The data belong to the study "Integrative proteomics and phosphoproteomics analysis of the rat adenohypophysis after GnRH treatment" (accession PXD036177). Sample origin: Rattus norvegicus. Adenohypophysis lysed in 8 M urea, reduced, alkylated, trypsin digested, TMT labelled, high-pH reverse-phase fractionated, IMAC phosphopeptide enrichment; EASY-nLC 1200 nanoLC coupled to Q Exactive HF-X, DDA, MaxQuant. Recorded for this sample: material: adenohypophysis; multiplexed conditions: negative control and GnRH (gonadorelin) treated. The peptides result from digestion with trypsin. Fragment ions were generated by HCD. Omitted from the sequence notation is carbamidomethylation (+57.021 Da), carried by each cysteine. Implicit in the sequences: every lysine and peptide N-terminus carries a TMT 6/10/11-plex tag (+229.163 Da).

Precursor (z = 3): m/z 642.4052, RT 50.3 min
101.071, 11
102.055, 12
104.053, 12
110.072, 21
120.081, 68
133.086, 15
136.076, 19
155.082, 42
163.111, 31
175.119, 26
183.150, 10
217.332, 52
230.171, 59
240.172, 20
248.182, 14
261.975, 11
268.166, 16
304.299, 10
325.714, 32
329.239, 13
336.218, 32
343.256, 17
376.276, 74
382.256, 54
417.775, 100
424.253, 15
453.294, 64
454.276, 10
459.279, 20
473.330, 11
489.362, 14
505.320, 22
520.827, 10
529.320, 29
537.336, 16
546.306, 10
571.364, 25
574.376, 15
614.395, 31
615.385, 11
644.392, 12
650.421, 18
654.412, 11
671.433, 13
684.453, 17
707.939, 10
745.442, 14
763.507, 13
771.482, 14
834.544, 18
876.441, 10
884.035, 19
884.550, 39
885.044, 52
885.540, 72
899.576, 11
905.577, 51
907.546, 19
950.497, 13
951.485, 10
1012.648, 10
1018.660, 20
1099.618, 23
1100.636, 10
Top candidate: unknown
Measured neutral mass: 1924.194 Da